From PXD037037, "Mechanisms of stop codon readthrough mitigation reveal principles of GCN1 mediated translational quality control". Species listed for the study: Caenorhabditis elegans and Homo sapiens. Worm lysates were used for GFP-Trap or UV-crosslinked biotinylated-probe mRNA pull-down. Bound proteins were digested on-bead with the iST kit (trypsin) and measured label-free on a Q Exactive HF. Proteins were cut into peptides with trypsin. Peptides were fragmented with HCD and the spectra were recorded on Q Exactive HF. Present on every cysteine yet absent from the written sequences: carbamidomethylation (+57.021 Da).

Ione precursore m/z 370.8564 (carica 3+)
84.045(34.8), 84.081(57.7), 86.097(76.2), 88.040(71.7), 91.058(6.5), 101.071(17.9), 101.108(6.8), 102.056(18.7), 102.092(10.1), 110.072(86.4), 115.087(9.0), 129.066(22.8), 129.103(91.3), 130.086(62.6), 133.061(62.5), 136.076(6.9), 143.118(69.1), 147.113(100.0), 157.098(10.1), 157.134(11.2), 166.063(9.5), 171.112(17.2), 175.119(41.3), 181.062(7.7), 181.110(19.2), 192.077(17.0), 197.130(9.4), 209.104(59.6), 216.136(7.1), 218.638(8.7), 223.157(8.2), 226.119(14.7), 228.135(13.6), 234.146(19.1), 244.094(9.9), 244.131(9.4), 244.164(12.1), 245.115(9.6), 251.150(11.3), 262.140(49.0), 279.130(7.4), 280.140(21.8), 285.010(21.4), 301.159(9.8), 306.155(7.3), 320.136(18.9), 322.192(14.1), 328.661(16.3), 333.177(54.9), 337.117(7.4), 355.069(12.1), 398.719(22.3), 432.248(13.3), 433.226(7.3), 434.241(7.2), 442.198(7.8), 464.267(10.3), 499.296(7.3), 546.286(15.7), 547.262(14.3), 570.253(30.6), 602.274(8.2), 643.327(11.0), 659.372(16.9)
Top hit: DQAHLNVADK (prob. 99%)
Mods: none | Precursor mass error: +0.8 ppm | Bonds covered: 8 of 9 | From protein: Succinate dehydrogenase [ubiquinone] flavoprotein subunit, mitochondrial (sdha-1, Q09508) | Order taken from the database: D1-Q2
Fragment ions:
147.113 y1
262.140 y2
333.177 y3
432.248 y4
546.286 y5
659.372 y6
398.719 y7++
434.241 y8++
244.094 b2
129.103 y1-H2O
130.086 y1-NH3
244.131 y2-H2O
245.115 y2-NH3
547.262 b5-H2O
88.040 a1
84.045 imm Q-NH3
84.081 imm K-NH3
86.097 imm L/I
101.071 imm Q
101.108 imm K
110.072 imm H